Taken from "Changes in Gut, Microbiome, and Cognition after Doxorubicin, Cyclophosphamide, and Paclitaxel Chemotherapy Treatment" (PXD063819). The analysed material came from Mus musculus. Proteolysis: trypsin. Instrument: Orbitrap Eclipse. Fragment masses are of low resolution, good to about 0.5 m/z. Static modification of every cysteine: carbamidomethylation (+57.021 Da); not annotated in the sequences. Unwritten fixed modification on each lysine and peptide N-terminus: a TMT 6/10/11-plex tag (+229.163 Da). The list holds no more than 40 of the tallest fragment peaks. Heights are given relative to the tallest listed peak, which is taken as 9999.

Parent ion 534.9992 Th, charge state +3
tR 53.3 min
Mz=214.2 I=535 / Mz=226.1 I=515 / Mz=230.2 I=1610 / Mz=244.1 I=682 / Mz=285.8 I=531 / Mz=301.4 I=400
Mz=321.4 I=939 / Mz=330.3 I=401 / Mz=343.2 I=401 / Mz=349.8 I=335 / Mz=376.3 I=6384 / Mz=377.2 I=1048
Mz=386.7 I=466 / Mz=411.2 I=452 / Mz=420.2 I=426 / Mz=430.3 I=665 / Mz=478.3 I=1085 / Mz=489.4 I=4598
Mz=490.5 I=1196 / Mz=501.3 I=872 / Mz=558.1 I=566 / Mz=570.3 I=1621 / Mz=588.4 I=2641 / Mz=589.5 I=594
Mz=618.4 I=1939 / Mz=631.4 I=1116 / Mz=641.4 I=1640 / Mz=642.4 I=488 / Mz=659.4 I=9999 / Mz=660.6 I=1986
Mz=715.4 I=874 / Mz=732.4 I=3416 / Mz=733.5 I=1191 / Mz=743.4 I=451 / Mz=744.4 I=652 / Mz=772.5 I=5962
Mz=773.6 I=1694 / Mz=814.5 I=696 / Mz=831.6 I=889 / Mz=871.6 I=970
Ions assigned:
mz,ion
321.4,b5-H2O++
330.3,b5++
376.3,y1
377.2,y1 13C
386.7,b6++
430.3,b2
489.4,y2
490.5,y2 13C
501.3,b3
570.3,b4-H2O
588.4,b4
589.5,b4 13C
618.4,y3
641.4,b5-H2O
642.4,b5-H2O 13C
659.4,b5
715.4,y4-NH3
732.4,y4
733.5,y4 13C
772.5,b6
773.6,b6 13C
814.5,y5-NH3
831.6,y5
871.6,b7
Possible sequences:
  SIASAIVNELK, probability 0.99
Modified residues: only the fixed ones | Calculated monoisotopic mass: 1601.9758 Da | Error: -0.0 ppm | Intensity explained: 81% | Cleavages seen: 9 of 10 | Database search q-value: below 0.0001 | Organism: Mus musculus | Observed mass: 1601.976 Da | Stretches of unproven order: S1-I2